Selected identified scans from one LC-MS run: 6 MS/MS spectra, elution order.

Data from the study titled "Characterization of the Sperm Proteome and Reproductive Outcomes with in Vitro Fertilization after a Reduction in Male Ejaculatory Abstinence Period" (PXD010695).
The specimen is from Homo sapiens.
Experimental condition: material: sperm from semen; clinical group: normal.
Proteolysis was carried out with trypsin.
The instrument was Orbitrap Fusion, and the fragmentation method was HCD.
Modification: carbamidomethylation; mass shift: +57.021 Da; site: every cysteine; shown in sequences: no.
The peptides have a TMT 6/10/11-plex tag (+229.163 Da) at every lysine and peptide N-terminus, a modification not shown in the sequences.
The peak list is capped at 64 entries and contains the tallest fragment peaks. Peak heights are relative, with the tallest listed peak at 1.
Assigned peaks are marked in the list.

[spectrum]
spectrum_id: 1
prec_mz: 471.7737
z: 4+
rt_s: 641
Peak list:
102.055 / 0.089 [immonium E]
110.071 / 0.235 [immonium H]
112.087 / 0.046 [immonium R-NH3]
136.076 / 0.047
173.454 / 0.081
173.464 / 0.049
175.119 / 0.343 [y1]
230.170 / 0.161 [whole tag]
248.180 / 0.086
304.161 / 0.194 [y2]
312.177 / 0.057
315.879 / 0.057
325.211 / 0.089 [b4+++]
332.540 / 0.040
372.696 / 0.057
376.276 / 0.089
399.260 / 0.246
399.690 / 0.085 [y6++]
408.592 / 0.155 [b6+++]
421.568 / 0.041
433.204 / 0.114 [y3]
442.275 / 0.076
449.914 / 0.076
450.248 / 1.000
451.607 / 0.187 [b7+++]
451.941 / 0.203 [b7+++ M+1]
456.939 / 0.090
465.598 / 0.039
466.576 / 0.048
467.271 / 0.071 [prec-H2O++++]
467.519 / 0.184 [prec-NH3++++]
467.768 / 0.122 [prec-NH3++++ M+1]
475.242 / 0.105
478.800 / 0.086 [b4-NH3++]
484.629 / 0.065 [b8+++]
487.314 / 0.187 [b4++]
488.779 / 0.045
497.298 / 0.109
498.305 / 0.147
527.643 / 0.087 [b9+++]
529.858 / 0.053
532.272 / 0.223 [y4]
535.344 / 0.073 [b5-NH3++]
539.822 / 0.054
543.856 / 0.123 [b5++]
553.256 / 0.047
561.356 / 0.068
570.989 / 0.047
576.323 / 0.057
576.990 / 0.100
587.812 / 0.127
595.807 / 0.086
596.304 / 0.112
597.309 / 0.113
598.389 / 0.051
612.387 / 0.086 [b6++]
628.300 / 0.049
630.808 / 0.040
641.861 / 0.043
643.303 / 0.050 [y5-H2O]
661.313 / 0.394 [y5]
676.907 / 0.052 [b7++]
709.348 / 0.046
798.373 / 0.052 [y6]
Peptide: RKTELHEVEER [near certain, 99%]
Chemical formula: C75[13C]8H140N22[15N]2O25 | Mass error: +1.4 ppm | Bond coverage: 7 of 10 | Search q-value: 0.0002 | From protein: Dynein regulatory complex subunit 4 (GAS8, O95995) | Protein's organism: Homo sapiens | Measured neutral mass: 1883.066 Da | Order taken from the database: R1-E4

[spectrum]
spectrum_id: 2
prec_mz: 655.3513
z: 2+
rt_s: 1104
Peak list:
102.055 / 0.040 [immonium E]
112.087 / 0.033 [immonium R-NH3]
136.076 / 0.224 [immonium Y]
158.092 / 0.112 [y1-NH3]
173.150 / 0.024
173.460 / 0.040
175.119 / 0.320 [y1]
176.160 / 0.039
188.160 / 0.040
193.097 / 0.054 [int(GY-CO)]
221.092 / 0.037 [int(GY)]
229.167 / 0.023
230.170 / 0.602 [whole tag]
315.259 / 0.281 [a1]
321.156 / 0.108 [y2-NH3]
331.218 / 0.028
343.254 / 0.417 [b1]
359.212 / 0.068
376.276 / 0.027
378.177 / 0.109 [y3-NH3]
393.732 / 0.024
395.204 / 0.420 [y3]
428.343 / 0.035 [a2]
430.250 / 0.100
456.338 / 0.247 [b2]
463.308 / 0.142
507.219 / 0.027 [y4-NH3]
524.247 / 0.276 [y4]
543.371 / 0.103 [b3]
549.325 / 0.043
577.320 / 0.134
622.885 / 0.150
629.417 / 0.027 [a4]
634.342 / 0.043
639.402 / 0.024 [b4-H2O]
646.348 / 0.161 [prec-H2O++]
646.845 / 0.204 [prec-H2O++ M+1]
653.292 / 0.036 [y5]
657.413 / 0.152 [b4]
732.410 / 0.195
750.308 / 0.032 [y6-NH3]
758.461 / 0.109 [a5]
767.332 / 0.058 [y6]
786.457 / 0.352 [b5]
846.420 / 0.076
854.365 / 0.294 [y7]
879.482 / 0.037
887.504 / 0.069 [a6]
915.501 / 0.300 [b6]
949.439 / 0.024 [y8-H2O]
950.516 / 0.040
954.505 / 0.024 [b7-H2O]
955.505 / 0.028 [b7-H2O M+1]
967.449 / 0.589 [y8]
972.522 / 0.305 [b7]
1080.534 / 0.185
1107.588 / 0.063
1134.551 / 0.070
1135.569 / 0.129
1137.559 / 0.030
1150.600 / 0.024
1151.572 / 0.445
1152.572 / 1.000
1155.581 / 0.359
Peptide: IISNEEGYR [near certain, 99%]
Chemical formula: C54[13C]4H93N14[15N]O19 | Mass error: +0.3 ppm | Bond coverage: 8 of 8 | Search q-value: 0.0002 | From protein: Dipeptidyl peptidase 4 (DPP4, P27487) | Protein's organism: Homo sapiens | Measured neutral mass: 1308.688 Da | Order taken from the database: none

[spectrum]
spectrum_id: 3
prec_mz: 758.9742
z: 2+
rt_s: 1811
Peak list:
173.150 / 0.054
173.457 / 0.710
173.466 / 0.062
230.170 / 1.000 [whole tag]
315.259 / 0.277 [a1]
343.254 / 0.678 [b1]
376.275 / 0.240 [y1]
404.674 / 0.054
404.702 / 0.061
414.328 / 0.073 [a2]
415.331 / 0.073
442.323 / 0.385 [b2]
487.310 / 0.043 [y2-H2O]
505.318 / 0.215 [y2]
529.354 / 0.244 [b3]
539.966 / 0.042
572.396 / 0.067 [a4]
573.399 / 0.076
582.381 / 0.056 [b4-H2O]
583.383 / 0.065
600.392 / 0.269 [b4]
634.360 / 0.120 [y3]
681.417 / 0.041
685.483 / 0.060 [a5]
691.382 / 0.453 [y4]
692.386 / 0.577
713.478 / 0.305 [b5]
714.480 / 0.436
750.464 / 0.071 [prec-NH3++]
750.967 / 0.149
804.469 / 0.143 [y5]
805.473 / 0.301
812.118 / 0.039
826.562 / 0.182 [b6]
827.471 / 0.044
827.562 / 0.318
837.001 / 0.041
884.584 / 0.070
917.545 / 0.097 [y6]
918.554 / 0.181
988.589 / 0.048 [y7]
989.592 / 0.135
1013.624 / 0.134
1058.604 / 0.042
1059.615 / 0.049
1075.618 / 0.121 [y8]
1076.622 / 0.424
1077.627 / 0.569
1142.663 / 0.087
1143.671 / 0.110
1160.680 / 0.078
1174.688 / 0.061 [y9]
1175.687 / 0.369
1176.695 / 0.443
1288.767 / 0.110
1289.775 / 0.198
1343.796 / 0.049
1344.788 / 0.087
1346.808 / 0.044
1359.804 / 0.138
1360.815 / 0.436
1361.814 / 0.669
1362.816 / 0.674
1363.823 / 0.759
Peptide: LVSALIGEEK [near certain, 99%]
Chemical formula: C63[13C]8H123N13[15N]2O20 | Mass error: +4.0 ppm | Bond coverage: 9 of 9 | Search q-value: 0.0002 | From protein: A-kinase anchor protein 4 (AKAP4, Q5JQC9) | Protein's organism: Homo sapiens | Measured neutral mass: 1515.934 Da | Order taken from the database: none

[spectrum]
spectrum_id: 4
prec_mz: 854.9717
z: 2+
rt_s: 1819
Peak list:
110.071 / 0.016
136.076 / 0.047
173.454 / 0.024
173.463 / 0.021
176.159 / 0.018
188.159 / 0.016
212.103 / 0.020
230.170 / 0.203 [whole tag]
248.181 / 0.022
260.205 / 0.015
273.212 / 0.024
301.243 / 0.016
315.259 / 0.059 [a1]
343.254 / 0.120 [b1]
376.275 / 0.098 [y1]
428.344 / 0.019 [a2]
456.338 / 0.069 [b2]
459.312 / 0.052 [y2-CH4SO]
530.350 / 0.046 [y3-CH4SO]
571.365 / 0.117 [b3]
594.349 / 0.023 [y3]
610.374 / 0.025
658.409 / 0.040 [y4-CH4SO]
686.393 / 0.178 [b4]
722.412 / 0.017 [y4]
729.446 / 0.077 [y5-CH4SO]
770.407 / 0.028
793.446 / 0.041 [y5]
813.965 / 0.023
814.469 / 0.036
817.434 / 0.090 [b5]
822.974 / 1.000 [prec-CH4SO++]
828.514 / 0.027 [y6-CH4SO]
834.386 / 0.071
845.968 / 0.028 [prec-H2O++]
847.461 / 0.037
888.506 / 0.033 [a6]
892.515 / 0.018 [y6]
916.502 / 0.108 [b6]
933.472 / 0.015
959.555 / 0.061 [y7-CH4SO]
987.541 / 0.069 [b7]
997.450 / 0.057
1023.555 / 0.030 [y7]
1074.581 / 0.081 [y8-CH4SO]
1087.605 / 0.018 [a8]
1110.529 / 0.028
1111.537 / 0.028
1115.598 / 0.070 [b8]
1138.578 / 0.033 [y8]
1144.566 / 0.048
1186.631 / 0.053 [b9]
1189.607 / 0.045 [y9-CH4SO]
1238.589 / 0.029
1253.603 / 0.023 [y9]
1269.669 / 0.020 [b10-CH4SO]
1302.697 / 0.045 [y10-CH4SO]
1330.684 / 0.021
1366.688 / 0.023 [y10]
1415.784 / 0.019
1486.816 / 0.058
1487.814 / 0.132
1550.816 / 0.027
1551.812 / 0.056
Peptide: LIDDMVAQAM[Oxidation]K [near certain, 99%]
Chemical formula: C68[13C]8H131N15[15N]2O22S2 | Mass error: -1.0 ppm | Bond coverage: 10 of 10 | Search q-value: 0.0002 | From protein: Isocitrate dehydrogenase [NADP] cytoplasmic (IDH1, O75874) | Protein's organism: Homo sapiens | Measured neutral mass: 1707.929 Da | Order taken from the database: none

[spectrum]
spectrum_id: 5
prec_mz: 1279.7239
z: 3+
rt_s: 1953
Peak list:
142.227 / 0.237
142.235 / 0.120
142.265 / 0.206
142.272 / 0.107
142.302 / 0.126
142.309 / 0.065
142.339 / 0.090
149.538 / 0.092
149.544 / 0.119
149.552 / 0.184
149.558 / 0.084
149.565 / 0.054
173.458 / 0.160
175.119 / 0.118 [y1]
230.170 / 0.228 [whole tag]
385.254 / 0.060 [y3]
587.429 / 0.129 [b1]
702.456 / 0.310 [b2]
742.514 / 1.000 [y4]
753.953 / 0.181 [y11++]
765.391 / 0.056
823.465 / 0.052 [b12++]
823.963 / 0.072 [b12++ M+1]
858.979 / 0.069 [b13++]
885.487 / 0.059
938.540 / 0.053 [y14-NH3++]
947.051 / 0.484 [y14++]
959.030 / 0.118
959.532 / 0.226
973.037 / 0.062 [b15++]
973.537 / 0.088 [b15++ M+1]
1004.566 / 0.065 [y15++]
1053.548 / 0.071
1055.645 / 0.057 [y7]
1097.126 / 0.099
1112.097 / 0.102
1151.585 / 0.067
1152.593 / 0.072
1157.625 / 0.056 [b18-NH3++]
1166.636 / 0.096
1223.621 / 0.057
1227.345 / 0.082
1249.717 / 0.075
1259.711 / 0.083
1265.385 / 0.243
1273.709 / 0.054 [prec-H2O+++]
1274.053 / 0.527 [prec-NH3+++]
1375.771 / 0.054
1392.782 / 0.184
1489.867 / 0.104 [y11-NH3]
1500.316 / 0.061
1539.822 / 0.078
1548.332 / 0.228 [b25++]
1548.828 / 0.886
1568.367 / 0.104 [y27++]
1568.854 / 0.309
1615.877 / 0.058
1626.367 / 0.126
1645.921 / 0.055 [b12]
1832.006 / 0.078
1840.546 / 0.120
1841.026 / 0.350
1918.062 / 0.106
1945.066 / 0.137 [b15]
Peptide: KDGNASGTTLLEALDCILPPTRPTDKPLR [very likely, 90%]
Chemical formula: C159[13C]12H289N42[15N]3O51S | Mass error: +1.6 ppm | Bond coverage: 11 of 28 | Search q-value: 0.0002 | Measured neutral mass: 3836.150 Da | Order taken from the database: G3-E12, C16-L18, P19-R22, P23-D25, P27-L28

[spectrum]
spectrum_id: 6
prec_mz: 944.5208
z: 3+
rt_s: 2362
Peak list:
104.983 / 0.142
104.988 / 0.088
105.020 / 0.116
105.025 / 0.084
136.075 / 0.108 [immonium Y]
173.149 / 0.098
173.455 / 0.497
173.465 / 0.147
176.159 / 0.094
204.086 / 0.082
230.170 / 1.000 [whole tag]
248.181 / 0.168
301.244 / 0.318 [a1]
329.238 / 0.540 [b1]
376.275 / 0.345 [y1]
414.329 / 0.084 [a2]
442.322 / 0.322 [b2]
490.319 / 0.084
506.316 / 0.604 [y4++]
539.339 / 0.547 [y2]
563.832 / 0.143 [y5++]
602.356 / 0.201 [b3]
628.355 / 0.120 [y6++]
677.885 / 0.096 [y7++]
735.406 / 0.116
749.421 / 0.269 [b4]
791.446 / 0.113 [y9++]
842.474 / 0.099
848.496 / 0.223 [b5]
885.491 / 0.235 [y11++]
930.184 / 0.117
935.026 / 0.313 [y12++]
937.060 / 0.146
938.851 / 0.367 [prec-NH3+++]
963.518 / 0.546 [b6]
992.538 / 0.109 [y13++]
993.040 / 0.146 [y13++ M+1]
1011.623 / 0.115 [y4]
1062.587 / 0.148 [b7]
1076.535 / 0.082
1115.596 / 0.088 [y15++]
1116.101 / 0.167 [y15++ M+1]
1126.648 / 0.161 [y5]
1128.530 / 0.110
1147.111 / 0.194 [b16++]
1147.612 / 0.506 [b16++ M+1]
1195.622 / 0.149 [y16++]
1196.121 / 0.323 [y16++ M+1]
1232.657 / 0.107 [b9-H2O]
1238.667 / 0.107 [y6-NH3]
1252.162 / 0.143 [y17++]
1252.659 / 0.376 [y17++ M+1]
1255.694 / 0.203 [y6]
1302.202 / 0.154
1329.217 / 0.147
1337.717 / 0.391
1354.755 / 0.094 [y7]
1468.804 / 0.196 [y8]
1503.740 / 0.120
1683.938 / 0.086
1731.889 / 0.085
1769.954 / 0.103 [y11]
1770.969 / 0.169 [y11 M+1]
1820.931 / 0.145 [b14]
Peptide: VICFVDVSTLNVEDKDYK [near certain, 99%]
Chemical formula: C119[13C]12H210N25[15N]3O38S | Mass error: +0.4 ppm | Bond coverage: 15 of 17 | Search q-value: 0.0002 | From protein: A-kinase anchor protein 4 (AKAP4, Q5JQC9) | Protein's organism: Homo sapiens | Measured neutral mass: 2830.541 Da | Order taken from the database: S8-T9, K15-D16